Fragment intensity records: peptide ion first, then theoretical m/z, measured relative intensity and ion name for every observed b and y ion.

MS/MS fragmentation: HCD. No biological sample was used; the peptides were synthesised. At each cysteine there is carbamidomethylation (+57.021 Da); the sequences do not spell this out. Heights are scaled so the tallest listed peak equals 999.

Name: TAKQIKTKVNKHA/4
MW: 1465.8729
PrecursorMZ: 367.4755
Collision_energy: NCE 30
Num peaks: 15
173.092 316 b2
227.114 999 y2
348.711 133 y6++
355.209 131 y3
399.235 272 y7++
414.263 115 b11+++
432.270 806 y11+++
455.949 440 y12+++
459.949 139 b12+++
463.283 229 y8++
469.252 270 y4
519.825 330 y9++
568.320 313 y5
583.854 344 y10++
797.463 163 y7

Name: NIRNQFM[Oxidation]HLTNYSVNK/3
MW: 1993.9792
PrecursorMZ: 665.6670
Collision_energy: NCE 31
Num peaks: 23
147.113 678 y1
228.134 56 b2
261.156 765 y2
313.672 68 b5++
360.224 80 y3
460.724 71 b7++
529.253 859 b8++
585.795 518 b9++
610.320 91 y5
626.337 345 b5
636.319 233 b10++
693.341 551 b11++
724.362 256 y6
773.405 352 b6
774.872 437 b12++
818.388 397 b13++
825.410 999 y7
867.923 249 b14++
920.441 467 b7
924.944 129 b15++
938.494 515 y8
1057.500 269 b8
1075.553 279 y9

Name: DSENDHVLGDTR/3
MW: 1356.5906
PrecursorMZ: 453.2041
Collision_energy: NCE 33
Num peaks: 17
175.119 46 y1
203.066 78 b2
276.167 999 y2
332.109 9 b3
391.194 12 y3
399.217 92 y7++
448.215 223 y4
456.730 38 y8++
513.752 92 y9++
561.299 424 y5
578.273 64 y10++
621.789 27 y11++
660.367 210 y6
698.238 21 b6
797.426 47 y7
912.453 9 y8
967.412 19 b9

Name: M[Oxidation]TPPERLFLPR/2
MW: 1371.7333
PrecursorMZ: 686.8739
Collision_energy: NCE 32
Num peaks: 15
175.119 399 y1
249.090 213 b2
272.172 278 y2
385.256 69 y3
401.258 298 y6++
494.750 44 b8++
532.324 56 y4
562.832 999 y9++
613.356 184 y10++
645.408 59 y5
801.509 72 y6
988.492 44 b8
1101.576 166 b9
1124.657 63 y9
1198.629 57 b10

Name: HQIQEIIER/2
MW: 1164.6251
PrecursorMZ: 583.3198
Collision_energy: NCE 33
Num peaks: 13
175.119 522 y1
266.125 672 b2
304.162 77 y2
379.209 129 b3
417.246 120 y3
507.267 53 b4
530.330 117 y4
636.310 86 b5
659.372 171 y5
749.394 110 b6
787.431 380 y6
900.515 999 y7
1028.573 524 y8

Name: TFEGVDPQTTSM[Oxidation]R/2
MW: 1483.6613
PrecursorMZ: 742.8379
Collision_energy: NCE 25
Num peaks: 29
175.119 21 y1
249.123 356 b2
322.154 15 y2
370.174 5 y6++
378.166 171 b3
409.186 85 y3
418.700 124 y7++
435.187 154 b4
476.214 45 y8++
510.234 94 y4
525.748 8 y9++
534.256 149 b5
554.259 22 y10++
611.282 115 y5
618.780 283 y11++
649.283 249 b6
692.314 38 y12++
739.340 31 y6
746.336 4 b7
836.393 999 y7
874.394 28 b8
951.420 715 y8
975.442 18 b9
1050.488 80 y9
1076.490 14 b10
1107.510 316 y10
1163.521 4 b11
1236.552 208 y11
1310.557 5 b12

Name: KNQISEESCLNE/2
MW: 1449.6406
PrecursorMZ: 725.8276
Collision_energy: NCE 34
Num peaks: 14
148.060 377 y1
243.145 161 b2
262.103 999 y2
371.204 277 b3
375.187 99 y3
415.206 60 b7++
458.722 139 b8++
484.288 642 b4
571.320 224 b5
700.362 443 b6
829.405 424 b7
916.437 335 b8
1076.468 491 b9
1189.552 145 b10

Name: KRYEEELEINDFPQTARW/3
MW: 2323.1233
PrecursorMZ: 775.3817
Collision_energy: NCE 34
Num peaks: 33
205.097 47 y1
285.203 37 b2
331.174 6 y5++
353.680 14 b5++
361.198 47 y2
379.701 228 y6++
418.201 81 b6++
432.235 59 y3
448.267 10 b3
453.235 22 y7++
474.743 123 b7++
533.283 174 y4
539.264 175 b8++
577.309 53 b4
595.806 44 b9++
652.828 18 b10++
661.342 168 y5
706.352 78 b5
710.341 81 b11++
758.394 999 y6
783.875 7 b12++
835.394 212 b6
905.463 277 y7
948.479 133 b7
982.473 12 b16++
1020.490 116 y8
1060.524 33 b17++
1077.521 321 b8
1134.533 162 y9
1190.605 23 b9
1247.617 32 y10
1304.648 8 b10
1419.675 18 b11

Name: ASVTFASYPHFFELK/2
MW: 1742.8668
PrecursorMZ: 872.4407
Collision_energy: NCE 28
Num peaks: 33
147.113 102 y1
159.076 62 b2
258.145 82 b3
260.197 185 y2
359.193 285 b4
389.239 64 y3
459.248 27 y7++
506.261 87 b5
536.308 149 y4
540.779 9 y8++
577.298 49 b6
584.295 19 y9++
619.814 96 y10++
664.330 32 b7
683.376 128 y5
693.348 151 y11++
743.872 287 y12++
793.406 113 y13++
799.388 14 b14++
820.435 108 y6
827.393 18 b8
836.922 53 y14++
917.488 999 y7
1061.505 30 b10
1080.551 292 y8
1167.583 630 y9
1208.573 53 b11
1238.620 651 y10
1355.642 31 b12
1385.689 318 y11
1484.684 49 b13
1486.737 216 y12
1597.769 30 b14

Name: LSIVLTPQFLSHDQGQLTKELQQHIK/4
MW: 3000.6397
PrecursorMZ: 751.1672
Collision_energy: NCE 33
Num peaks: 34
147.113 125 y1
201.123 501 b2
260.197 104 y2
299.171 18 y7+++
314.207 319 b3
397.256 102 y3
413.276 195 b4
512.301 48 y8++
525.314 56 y4
562.825 55 y9++
619.367 45 y10++
653.373 54 y5
711.907 44 y12++
717.383 43 y18+++
760.069 42 y19+++
766.457 77 y6
775.936 61 y13++
792.420 999 y20+++
826.103 400 y21+++
826.451 622 b22+++
833.450 95 y14++
863.798 86 y22+++
895.500 111 y7
896.820 45 y23+++
901.979 98 y15++
945.495 205 y16++
963.526 29 y25+++
1002.037 170 y17++
1023.595 69 y8
1075.571 254 y18++
1124.642 57 y9
1139.601 66 y19++
1188.127 339 y20++
1238.651 63 y21++